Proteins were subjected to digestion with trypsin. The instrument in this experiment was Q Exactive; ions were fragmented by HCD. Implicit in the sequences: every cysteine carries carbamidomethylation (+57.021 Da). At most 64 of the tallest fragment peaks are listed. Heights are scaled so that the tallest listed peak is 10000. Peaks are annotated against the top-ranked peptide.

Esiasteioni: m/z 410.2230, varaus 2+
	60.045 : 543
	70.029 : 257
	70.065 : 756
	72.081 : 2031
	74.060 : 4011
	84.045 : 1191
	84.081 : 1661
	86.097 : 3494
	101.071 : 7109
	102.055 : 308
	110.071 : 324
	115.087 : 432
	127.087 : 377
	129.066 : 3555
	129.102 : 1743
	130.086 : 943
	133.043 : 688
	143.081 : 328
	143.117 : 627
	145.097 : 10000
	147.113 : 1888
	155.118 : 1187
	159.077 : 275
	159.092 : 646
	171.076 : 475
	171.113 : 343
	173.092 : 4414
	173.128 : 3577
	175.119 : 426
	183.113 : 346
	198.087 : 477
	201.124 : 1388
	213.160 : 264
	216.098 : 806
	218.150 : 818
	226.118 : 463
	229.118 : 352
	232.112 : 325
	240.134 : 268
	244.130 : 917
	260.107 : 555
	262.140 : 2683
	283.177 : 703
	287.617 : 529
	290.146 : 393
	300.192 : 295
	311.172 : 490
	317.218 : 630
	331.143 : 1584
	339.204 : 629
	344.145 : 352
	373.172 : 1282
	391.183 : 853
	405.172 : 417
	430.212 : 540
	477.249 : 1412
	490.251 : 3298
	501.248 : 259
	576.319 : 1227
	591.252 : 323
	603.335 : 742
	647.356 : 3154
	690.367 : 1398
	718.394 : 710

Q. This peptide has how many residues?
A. Its length is 8 residues.

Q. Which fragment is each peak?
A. y1 +K (147.11), y2 +A (218.15), y3 +V (317.22), y4 +C (477.25), y5 +V (576.32), y6 +A (647.36), y7 +A (718.39), b2 +TA (173.09), b3 +A (244.13), y1-H2O (129.10), y1-NH3 (130.09), y2-NH3 (201.12), y3-NH3 (300.19), b3-H2O (226.12), a1 (74.06), a2 (145.10), internal-AA-CO (115.09), internal-AA (143.08), internal-AV-CO (143.12), internal-AV (171.11), internal-VC-CO (232.11), internal-VC (260.11), internal-AVC (331.14), internal-AVCV (430.21), imm(V) (72.08), imm(K-NH3) (84.08), imm(C(cam)) (133.04)

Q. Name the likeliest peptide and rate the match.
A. TAAVCVAK
Match confidence: confident, 99%

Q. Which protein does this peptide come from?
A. AP-1 complex subunit beta-1 (Ap1b1, O35643), residues 140 to 147 (other genes whose proteins hold it: 1).

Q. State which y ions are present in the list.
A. y1, y2, y3, y4, y5, y6 and y7.

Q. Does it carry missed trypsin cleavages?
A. The peptide contains none.

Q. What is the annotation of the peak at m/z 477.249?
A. The signal at m/z 477.249 is annotated y4: the last 4 residues (CVAK), charge 1+.